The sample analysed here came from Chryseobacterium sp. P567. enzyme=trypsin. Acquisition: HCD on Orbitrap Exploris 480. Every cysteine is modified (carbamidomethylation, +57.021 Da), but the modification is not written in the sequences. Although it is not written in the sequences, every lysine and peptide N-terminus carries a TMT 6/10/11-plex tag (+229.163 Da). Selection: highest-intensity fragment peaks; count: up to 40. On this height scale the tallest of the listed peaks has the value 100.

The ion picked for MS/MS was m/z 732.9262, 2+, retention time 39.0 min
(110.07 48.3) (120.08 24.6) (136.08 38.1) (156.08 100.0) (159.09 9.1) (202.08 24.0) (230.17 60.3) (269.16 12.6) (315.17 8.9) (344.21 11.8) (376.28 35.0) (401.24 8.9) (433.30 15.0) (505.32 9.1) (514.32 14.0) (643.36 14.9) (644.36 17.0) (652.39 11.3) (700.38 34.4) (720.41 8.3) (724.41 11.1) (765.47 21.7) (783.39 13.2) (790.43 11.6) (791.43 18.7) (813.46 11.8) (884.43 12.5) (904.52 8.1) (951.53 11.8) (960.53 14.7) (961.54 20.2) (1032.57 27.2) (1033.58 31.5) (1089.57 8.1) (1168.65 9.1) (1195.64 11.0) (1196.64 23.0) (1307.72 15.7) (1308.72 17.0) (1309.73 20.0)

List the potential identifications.
NGLADLFEK
How sure: 0.99

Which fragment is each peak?
376.28 → y1
505.32 → y2
652.39 → y3
765.47 → y4
951.53 → y6
344.21 → b1
401.24 → b2
514.32 → b3
700.38 → b5
813.46 → b6
960.53 → b7
1089.57 → b8
724.41 → parent-NH3^2
120.08 → F immonium
230.17 → intact tag

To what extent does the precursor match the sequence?
The error is -0.8 ppm, given a calculated m/z of 732.9268.

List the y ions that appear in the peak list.
y1, y2, y3, y4 and y6.

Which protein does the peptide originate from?
Isocitrate dehydrogenase [NADP] (EG352_06005, A0AAD1DVL9, Chryseobacterium indologenes), residues 296 to 304; it is shared, with other genes numbering 5.

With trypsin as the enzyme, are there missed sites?
None.